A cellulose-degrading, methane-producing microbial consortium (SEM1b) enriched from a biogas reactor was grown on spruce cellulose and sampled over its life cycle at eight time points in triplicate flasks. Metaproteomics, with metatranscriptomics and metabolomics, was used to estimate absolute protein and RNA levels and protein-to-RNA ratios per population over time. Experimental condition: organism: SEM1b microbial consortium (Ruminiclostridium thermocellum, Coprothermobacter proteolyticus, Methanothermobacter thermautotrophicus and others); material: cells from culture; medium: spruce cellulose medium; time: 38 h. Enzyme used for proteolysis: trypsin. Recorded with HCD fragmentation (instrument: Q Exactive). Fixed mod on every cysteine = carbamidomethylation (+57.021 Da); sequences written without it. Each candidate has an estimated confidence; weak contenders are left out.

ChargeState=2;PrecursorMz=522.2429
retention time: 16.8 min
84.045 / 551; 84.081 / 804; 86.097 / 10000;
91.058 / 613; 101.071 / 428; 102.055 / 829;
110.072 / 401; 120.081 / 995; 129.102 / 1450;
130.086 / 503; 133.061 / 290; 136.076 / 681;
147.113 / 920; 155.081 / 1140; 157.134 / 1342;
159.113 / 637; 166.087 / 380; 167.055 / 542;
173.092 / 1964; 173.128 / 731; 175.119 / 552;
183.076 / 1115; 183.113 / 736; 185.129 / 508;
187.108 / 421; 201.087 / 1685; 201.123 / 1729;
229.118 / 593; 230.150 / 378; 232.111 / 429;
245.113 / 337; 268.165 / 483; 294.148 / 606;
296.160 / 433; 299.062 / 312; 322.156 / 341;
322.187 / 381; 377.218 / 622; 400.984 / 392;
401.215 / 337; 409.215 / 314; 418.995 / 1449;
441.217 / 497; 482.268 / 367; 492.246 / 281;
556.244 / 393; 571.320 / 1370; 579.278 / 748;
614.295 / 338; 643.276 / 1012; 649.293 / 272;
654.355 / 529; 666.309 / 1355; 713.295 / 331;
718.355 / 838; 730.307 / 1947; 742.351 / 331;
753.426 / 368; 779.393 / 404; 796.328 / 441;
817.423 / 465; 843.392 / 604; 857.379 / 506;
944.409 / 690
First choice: EALSSDFM[Oxidation]K (99%)
Monoisotopic mass: 1042.4641 Da; Matched intensity: 66%; Cleavages seen: 7 of 8; Organism: Coprothermobacter proteolyticus; Observed mass: 1042.471 Da
Fragment annotation: 86.097 = Imm-L/I, 173.092 = a2, 730.307 = y6, 201.123 = LS internal, 201.087 = b2, 129.102 = y1-H2O, 666.309 = y6-CH4SO, 157.134 = AL-CO internal, 183.076 = b2-H2O, 643.276 = y5, 120.081 = Imm-F, 147.113 = y1, 102.055 = a1, 84.081 = Imm-K-NH3, 579.278 = y5-CH4SO, 183.113 = LS-H2O internal, 173.128 = LS-CO internal, 377.218 = y3-CH4SO, 294.148 = y2, 843.392 = y7, 84.045 = Imm-E-H2O, 185.129 = AL internal, 130.086 = y1-NH3, 441.217 = y3, 296.160 = b3-H2O, 779.393 = y7-CH4SO, 556.244 = y4, 230.150 = y2-CH4SO, 492.246 = y4-CH4SO